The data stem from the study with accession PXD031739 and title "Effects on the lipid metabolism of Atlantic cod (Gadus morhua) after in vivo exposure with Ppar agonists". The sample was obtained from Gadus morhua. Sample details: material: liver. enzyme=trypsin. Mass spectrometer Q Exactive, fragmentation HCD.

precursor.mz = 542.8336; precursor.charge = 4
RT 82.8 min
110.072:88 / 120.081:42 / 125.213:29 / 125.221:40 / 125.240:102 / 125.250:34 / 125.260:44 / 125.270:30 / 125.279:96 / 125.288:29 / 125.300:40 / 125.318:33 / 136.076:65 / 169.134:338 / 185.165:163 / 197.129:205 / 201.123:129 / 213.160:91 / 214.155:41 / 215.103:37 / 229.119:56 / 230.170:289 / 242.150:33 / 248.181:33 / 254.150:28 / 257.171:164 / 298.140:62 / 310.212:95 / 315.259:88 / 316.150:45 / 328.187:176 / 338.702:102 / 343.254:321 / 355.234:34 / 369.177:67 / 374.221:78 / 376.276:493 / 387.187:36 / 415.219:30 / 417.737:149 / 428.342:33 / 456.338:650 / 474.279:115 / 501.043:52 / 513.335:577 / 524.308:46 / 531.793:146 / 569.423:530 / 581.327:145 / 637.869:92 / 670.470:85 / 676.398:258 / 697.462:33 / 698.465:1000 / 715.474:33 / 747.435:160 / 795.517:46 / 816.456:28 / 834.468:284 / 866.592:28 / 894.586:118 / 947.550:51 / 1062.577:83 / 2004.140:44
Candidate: (+229.16)-ILLEPVLVDISAYHK(+229.16)
Chance of being right: 99%
Monoisotopic mass: 2167.3022 Da; Cleavages seen: 14 of 14; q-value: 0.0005; Protein's organism: Gadus morhua; Measured neutral mass: 2167.305 Da; Residues the ladder does not order: none
Ions assigned:
110.072:88 <immonium H> / 120.081:42 <?> / 125.213:29 <?> / 125.221:40 <?> / 125.240:102 <?> / 125.250:34 <?> / 125.260:44 <?> / 125.270:30 <?> / 125.279:96 <?> / 125.288:29 <?> / 125.300:40 <?> / 125.318:33 <?> / 136.076:65 <immonium Y> / 169.134:338 <int. PV-CO> / 185.165:163 <int. VL-CO> / 197.129:205 <int. PV> / 201.123:129 <int. IS> / 213.160:91 <int. VL> / 214.155:41 <?> / 215.103:37 <int. VD> / 229.119:56 <int. DI> / 230.170:289 <whole tag> / 242.150:33 <?> / 248.181:33 <?> / 254.150:28 <?> / 257.171:164 <y2++> / 298.140:62 <int. DIS-H2O> / 310.212:95 <int. PVL> / 315.259:88 <a1> / 316.150:45 <int. DIS> / 328.187:176 <int. LVD> / 338.702:102 <y3++> / 343.254:321 <b1> / 355.234:34 <?> / 369.177:67 <?> / 374.221:78 <y4++> / 376.276:493 <y1> / 387.187:36 <int. DISA> / 415.219:30 <int. VDIS> / 417.737:149 <y5++> / 428.342:33 <a2> / 456.338:650 <b2> / 474.279:115 <y6++> / 501.043:52 <?> / 513.335:577 <y2> / 524.308:46 <int. PVLVD> / 531.793:146 <y7++> / 569.423:530 <b3> / 581.327:145 <y8++> / 637.869:92 <y9++> / 670.470:85 <a4> / 676.398:258 <y3> / 697.462:33 <?> / 698.465:1000 <b4> / 715.474:33 <?> / 747.435:160 <y4> / 795.517:46 <b5> / 816.456:28 <y5-H2O> / 834.468:284 <y5> / 866.592:28 <a6> / 894.586:118 <b6> / 947.550:51 <y6> / 1062.577:83 <y7> / 2004.140:44 <?>